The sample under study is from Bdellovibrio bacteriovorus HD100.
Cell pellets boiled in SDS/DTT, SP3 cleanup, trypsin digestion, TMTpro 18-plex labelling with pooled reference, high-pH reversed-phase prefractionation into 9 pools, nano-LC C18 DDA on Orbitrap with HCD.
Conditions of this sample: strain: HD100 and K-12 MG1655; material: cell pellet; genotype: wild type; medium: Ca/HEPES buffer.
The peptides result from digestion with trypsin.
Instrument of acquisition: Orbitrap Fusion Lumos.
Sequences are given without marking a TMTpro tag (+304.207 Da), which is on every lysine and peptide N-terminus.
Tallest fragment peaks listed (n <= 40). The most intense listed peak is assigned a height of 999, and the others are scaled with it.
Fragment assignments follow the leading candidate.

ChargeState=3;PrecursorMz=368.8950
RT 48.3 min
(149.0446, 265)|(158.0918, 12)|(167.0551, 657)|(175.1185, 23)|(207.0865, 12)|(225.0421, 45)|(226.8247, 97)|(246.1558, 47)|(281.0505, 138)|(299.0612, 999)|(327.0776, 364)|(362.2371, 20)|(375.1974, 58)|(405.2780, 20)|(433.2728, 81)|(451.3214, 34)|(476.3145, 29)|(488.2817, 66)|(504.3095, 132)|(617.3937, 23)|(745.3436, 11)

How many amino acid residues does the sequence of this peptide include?
It has 8 residues.

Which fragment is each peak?
- 504.31: b3
- 433.27: b2
- 488.28: y4
- 375.20: y3
- 246.16: y2
- 476.31: a3
- 175.12: y1
- 617.39: b4
- 405.28: a2
- 362.24: b1
- 158.09: y1-NH3

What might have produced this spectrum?
GAAIIEAR 99%